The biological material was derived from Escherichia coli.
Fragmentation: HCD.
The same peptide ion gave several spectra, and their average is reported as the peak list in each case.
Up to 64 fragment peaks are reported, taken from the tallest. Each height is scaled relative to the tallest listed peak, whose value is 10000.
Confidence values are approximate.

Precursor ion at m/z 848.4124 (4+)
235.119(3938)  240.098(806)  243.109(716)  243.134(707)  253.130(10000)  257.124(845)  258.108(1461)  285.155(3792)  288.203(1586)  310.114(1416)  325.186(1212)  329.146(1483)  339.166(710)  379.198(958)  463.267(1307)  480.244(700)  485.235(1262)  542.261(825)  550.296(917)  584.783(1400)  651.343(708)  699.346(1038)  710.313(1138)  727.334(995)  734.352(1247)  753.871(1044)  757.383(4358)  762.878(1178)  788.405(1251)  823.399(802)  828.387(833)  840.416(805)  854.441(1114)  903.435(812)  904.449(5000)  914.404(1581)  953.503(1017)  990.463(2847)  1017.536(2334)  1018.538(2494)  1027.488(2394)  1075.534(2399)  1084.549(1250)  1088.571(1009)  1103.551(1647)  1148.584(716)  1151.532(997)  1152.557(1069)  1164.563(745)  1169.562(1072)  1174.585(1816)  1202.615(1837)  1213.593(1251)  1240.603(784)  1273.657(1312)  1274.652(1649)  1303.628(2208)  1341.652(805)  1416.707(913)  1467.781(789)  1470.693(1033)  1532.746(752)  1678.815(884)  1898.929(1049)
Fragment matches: 253.13 -> y2 | 904.45 -> y16-H2O 2+ | 235.12 -> y2-H2O | 990.46 -> y9 | 1075.53 -> y20 2+ | 1303.63 -> y12 | 1174.59 -> y11 | 1103.55 -> y10 | 329.15 -> int(AQE) | 310.11 -> int(N[+0.9840]GH) | 463.27 -> y4 | 788.41 -> y7 | 325.19 -> int(PGAV) | 550.30 -> y5 | 1416.71 -> y13 | 1678.82 -> y15 | 903.44 -> y8 | 651.34 -> y6
Top hit: N[+0.9840]VAQEYLN[+0.9840]GHIPGAVFFDIEALSDHTSPLPH (strong, 85%) or something unlisted (very weak, 15%)
PTMs: deamidation on N1 and deamidation on N8 | Residues whose order the peaks leave open: N1-I11, P12-F16, F17-D18, P28-L29, P30-H31